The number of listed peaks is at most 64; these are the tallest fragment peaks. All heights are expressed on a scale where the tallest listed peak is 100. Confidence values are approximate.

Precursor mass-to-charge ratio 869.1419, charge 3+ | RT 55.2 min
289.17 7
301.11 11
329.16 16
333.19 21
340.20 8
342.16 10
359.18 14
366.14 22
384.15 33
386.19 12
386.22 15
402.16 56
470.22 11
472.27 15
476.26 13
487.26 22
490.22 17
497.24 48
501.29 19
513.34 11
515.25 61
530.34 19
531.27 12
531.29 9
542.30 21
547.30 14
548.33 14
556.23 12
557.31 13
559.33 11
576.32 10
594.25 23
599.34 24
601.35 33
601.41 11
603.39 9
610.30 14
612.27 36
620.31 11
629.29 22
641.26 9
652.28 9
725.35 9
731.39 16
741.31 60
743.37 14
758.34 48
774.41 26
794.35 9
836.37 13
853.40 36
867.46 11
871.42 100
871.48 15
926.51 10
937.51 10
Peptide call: GAGSELNEIPNQTLRPVALDLIER
Confidence in the match: fairly high
Monoisotopic mass: 2604.3871 Da; Intensity explained: 47%; Bond coverage: 6 of 23; Order not shown by the fragments: G1-E5, P10-D20, L21-R24
Peak assignments:
384.15 b_5-H2O+
402.16 b_5+
487.26 a_6+
497.24 b_6-H2O+
515.25 b_6+
530.34 y_4+
612.27 b_7-NH3+
629.29 b_7+
741.31 b_8-NH3+
758.34 b_8+
853.40 b_9-H2O+
871.42 b_9+

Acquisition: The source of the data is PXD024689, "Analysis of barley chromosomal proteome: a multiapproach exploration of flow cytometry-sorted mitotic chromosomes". The sample under study is from Hordeum vulgare. Sample details: strain: Morex. The protease used was trypsin. Spectra were acquired on maXis.